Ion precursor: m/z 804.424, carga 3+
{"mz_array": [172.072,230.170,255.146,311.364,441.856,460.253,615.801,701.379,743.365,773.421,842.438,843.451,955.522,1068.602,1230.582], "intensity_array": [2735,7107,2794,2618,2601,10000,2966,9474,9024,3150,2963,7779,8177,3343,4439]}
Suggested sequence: [TMT6plex]-AGSQQAASENGIIIVAPDTSPR
Match probability: 90%
Elemental formula: C99[13C]4H172N29[15N]O36
Cleavages seen: 8 of 21
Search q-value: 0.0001
Precursor neutral mass: 2410.250 Da
Explained peaks: 460.253 y4; 701.379 b5; 743.365 y7; 955.522 y9; 843.451 b7; 230.170 intact tag; 1230.582 b11; 1068.602 y10; 842.438 y8; 255.146 y2-NH3; 172.072 internal NG

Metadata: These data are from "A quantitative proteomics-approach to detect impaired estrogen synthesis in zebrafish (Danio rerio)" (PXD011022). The biological source of the sample is Danio rerio. Conditions of this sample: material: liver; time: 21 days exposure. enzyme=trypsin. Spectra from Q Exactive.